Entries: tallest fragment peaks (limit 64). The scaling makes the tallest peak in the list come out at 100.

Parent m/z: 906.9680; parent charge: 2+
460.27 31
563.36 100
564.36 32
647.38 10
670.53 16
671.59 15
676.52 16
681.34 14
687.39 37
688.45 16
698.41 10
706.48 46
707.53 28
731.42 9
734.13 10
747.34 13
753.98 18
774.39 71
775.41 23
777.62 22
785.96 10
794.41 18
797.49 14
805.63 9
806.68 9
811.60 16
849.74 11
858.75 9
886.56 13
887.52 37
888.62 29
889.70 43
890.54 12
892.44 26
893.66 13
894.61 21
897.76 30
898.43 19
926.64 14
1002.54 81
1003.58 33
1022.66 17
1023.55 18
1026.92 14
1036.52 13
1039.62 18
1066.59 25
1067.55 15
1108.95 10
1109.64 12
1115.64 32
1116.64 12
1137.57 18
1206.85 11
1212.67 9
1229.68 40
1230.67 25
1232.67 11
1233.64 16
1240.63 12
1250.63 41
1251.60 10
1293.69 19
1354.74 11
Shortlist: {"LEGGNLNLDLSNINNGR": "near certain"}
Calculated mass: 1811.9126 Da | Error: +4.9 ppm | Backbone bonds with an ion: 9 of 16 | Measured neutral mass: 1811.921 Da | Residues whose order the peaks leave open: L1-E2, G3-L6, N14-R17
Annotation:
- 460.27: y4
- 681.34: b7-17
- 687.39: y6
- 688.45: y6 13C
- 698.41: b7
- 774.39: y7
- 775.41: y7 13C
- 785.96: y15^2
- 794.41: b8-17
- 811.60: b8
- 887.52: y8
- 926.64: b9
- 1002.54: y9
- 1003.58: y9 13C
- 1039.62: b10
- 1109.64: b11-17
- 1115.64: y10
- 1116.64: y10 13C
- 1212.67: y11-17 or a12
- 1229.68: y11
- 1230.67: y11 13C
- 1240.63: b12

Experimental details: The study's record names Bathymodiolus thermophilus and Bathymodiolus azoricus. Experimental condition: material: gill tissue. The enzyme used for digestion was trypsin. Fragment m/z values are accurate only to about 0.5.